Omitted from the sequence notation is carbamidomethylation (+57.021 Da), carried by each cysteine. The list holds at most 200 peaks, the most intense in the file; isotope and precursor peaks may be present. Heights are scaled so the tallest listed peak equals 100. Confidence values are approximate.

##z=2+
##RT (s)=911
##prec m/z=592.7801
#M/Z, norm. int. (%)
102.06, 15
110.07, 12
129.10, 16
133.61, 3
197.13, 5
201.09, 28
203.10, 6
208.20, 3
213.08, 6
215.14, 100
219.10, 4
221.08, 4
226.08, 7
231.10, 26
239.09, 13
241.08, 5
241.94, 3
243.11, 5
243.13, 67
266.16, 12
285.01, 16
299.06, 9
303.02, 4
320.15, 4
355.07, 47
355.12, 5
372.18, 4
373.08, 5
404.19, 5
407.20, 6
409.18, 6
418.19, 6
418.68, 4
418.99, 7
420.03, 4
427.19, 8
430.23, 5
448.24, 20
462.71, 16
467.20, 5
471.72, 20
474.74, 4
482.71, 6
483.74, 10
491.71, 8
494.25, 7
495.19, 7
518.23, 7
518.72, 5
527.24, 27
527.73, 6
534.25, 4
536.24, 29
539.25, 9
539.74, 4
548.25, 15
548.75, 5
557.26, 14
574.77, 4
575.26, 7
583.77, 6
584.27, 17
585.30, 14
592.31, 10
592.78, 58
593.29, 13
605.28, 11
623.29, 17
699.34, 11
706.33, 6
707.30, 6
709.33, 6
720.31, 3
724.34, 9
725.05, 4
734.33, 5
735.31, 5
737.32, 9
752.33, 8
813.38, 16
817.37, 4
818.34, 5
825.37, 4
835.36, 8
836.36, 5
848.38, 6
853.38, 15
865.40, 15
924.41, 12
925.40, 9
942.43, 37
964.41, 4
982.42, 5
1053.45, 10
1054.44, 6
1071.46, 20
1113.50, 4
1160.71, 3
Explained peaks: 219.10 y2; 320.15 y3; 448.24 y4; 585.30 y5; 699.34 y6; 813.38 y7; 407.20 y7++; 942.43 y8; 471.72 y8++; 1071.46 y9; 536.24 y9++; 243.13 b2; 372.18 b3; 737.32 b6; 865.40 b7; 483.74 b8++; 548.25 b9++; 201.09 y2-H2O; 430.23 y4-H2O; 924.41 y8-H2O; 925.40 y8-NH3; 462.71 y8-H2O++; 1053.45 y9-H2O; 527.24 y9-H2O++; 848.38 b7-NH3; 474.74 b8-H2O++; 539.25 b9-H2O++; 539.74 b9-NH3++; 215.14 a2; 709.33 a6; 583.77 p-H2O++; 584.27 p-NH3++; 592.78 p++; 203.10 int TE-CO; 231.10 int TE; 266.16 int HK; 494.25 int NNHK; 102.06 E immonium; 110.07 H immonium; 527.73 y9-H2O++ isotope; 548.75 b9++ isotope; 593.29 p++ isotope; 1054.44 y9-H2O isotope
Sequence: LEENNHKTEA, 99%
PTMs: none
Elemental formula: C48H77N15O20
Calculated monoisotopic mass: 1183.5469 Da
Precursor error: -1.1 ppm
Share of listed intensity explained: 64%
From protein: CD166 antigen (Alcam, Q61490)
Measured neutral mass: 1183.546 Da

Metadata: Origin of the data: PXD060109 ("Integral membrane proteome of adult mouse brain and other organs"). The sample analysed here came from Mus musculus. Experimental condition: genotype: wild type; material: lung; extract: integral membrane fraction (carbonate-extracted); time: adult. The sample was digested using trypsin.